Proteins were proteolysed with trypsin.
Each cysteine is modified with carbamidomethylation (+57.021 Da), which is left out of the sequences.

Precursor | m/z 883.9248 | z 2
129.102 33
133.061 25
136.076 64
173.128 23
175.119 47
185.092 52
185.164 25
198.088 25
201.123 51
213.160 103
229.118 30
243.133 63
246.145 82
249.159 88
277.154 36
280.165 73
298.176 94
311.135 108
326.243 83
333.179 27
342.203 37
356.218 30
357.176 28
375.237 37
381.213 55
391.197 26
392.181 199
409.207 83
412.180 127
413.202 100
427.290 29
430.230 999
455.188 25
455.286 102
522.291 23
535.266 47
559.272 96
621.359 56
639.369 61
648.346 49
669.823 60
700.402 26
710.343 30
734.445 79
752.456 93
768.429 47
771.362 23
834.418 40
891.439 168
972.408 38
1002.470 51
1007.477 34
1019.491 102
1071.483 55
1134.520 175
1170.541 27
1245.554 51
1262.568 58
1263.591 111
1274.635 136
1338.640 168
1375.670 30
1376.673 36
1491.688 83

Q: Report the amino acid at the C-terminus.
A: The residue is arginine (R).

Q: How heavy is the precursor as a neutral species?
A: 1765.835 Da, obtained as 2 × (m/z − 1.00728).

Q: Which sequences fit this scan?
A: {"IYDLQDQGGELCSLR": "99%"}

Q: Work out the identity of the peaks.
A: 392.181: b3; 1134.520: y10; 891.439: y8; 1019.491: y9; 249.159: a2; 136.076: Y immonium; 1262.568: y11; 1245.554: y11-17; 1002.470: y9-17; 648.346: y5; 175.119: y1; 535.266: y4; 834.418: y7; 375.237: y3; 1376.673: y12 13C; 277.154: b2; 1375.670: y12; 357.176: int DLQ

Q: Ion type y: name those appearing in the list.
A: y1, y3, y4, y5, y7, y8, y9, y10, y11 and y12.

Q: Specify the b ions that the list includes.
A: b2 and b3.

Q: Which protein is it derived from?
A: Histidine--tRNA ligase, mitochondrial (SMACR_05873, A0A8S8ZJA7), residues 137 to 151.